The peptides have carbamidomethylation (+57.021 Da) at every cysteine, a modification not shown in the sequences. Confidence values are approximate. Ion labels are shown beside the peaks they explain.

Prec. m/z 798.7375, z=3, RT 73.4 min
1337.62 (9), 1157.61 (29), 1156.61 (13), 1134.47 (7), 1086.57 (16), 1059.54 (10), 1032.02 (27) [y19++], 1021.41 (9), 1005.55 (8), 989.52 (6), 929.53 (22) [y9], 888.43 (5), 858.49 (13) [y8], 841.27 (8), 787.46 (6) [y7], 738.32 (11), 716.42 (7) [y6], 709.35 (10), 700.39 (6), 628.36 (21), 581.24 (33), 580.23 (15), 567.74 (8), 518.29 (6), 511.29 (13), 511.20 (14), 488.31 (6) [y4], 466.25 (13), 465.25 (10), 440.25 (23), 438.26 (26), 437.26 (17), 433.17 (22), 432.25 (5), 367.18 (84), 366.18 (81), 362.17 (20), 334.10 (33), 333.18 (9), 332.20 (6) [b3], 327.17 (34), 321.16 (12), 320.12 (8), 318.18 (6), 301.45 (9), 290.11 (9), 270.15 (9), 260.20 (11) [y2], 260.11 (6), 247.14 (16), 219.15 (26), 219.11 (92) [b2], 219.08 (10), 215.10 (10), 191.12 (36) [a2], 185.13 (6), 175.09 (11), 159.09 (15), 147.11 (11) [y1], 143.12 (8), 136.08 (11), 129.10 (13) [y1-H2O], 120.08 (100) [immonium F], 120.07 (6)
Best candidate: AFLPDVDDHNNNIAAAVELDIK, 90%
PTMs: none
Elemental formula: C105H164N28O36
Precursor mass error: +1.8 ppm
Intensity explained: 30%
Backbone bonds with an ion: 9 of 21
Protein's organism: Danio rerio

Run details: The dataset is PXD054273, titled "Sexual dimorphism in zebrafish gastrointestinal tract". The sample derives from Danio rerio. Digestion protease: trypsin. The instrument in this experiment was Q Exactive HF; ions were fragmented by HCD.